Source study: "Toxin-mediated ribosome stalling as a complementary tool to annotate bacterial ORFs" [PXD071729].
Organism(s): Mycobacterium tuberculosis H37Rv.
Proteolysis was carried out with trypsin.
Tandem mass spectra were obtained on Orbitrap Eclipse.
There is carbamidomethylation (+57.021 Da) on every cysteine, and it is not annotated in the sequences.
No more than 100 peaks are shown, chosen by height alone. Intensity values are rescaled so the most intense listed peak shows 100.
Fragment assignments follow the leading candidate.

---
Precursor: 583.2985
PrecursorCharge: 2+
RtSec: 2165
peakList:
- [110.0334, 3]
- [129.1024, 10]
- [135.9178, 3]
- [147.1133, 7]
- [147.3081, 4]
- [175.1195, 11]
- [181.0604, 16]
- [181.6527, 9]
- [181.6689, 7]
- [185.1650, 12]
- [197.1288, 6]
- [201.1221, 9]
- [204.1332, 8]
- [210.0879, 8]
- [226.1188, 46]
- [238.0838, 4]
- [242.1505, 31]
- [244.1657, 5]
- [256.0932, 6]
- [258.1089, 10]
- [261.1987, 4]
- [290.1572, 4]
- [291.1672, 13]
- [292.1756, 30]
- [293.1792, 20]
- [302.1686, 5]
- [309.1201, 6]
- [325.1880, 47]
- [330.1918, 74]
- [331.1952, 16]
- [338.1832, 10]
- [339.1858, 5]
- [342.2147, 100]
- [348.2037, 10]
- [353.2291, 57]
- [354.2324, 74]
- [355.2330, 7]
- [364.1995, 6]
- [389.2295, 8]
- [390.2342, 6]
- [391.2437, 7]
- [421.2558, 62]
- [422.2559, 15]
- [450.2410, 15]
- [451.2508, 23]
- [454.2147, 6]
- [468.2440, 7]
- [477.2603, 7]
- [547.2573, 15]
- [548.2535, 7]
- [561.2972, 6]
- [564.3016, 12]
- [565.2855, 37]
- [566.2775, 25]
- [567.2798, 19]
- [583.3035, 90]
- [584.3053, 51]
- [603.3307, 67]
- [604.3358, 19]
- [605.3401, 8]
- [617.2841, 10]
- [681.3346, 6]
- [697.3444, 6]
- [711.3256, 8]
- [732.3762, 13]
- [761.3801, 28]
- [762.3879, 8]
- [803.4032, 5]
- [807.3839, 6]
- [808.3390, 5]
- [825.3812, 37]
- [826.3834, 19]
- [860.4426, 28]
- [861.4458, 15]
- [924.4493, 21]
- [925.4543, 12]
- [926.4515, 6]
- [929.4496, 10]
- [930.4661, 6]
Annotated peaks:
147.1133 y1
204.1332 y2
291.1672 y3
564.3016 y6
825.3812 y8
924.4493 y9
242.1505 b3
129.1024 y1-H2O
761.3801 y8-CH4SO
454.2147 y9-NH3 2+
583.3035 precursor 2+
762.3879 y8-CH4SO M+1
826.3834 y8 M+1
925.4543 y9 M+1
926.4515 y9 M+2
ID: GAIVNM[+15.9949]SSVSGK (confidence 0.90)
Mods: oxidation on M6
Explained intensity: 21%
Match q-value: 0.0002
From protein: Uncharacterized oxidoreductase Rv1350 (fabG2, P9WGR9)
Organism: Mycobacterium tuberculosis
Precursor neutral mass: 1164.582 Da
Stretches of unproven order: G1-I3, N5-M6, S7-V9